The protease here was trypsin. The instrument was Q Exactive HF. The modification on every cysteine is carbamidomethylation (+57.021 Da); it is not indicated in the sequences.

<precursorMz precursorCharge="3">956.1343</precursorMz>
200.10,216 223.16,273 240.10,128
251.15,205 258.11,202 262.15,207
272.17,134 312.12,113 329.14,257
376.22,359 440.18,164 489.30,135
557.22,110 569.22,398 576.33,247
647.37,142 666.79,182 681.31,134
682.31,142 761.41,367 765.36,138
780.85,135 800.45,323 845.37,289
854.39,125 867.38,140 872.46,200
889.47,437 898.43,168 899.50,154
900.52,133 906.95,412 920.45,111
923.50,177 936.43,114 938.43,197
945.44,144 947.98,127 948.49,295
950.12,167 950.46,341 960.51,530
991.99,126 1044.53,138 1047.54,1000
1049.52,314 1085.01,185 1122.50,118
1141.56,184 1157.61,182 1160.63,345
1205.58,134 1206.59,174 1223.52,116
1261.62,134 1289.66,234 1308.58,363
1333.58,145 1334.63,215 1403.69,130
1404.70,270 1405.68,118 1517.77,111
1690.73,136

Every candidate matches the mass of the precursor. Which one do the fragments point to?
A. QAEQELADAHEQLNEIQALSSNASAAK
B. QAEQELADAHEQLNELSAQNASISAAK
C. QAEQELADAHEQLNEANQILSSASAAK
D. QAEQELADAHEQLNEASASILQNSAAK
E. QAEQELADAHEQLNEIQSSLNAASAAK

B, which is QAEQELADAHEQLNELSAQNASISAAK.

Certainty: firm
Identified fragments:
- y11, 1047.54
- y10, 960.51
- y9, 889.47
- b5-17, 569.22
- y8, 761.41
- y4, 376.22
- y12, 1160.63
- p-17^3, 950.46
- b15-17^2, 845.37
- b3, 329.14
- y6, 576.33
- y13, 1289.66
- b2, 200.10
- EQ internal, 258.11
- b9-18, 938.43
- b12-18^2, 666.79
- p-18^3, 950.12
- b4-17, 440.18
- b12-17, 1333.58
- y7, 647.37
- b6-17, 682.31
- b8-18, 867.38
- y5, 489.30
- b14-17^2, 780.85
- b6-18, 681.31
- EQ-18 internal, 240.10
- b3-17, 312.12